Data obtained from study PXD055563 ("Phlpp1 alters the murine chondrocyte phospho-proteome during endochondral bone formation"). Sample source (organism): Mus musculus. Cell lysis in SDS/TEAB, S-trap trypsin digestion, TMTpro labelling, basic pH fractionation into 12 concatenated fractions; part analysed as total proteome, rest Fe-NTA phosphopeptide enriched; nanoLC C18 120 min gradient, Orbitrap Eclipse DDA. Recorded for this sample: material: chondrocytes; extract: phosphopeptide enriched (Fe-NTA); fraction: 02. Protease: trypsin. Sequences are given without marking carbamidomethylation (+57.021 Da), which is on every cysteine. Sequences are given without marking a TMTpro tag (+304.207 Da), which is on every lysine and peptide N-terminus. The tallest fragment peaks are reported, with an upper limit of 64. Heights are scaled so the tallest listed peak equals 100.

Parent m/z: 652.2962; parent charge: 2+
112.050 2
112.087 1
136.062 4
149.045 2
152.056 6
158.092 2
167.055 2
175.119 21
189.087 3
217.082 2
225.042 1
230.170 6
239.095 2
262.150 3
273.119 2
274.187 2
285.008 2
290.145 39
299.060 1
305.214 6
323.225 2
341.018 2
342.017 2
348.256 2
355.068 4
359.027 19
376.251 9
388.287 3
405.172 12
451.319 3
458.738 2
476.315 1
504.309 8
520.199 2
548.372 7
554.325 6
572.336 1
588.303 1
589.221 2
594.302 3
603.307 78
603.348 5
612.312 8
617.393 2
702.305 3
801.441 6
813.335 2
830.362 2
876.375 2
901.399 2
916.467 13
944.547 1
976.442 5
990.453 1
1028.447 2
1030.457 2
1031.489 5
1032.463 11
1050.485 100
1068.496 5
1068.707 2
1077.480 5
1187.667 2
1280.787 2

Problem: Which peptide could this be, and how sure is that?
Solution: AQIS[+79.9663]DDDR
Confidence: 0.99

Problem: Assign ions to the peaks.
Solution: precursor-H3PO4²⁺ 603.307, y2 290.145, y1 175.119, b6-H3PO4 916.467, y3 405.172, b1 376.251, b2 504.309, cleaved tag 305.214, b5-H3PO4 801.441, b7-H3PO4 1031.489, y6-H3PO4 702.305, y2-NH3 273.119, y1-NH3 158.092, y5-H3PO4 589.221, y7-H3PO4 830.362, a1 348.256, b3 617.393, y4 520.199, a2 476.315, immonium R-NH3 112.087

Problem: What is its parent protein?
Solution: RNA polymerase-associated protein LEO1 (Leo1, Q5XJE5), residues 195 to 202.

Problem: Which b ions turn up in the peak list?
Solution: b1, b2 and b3.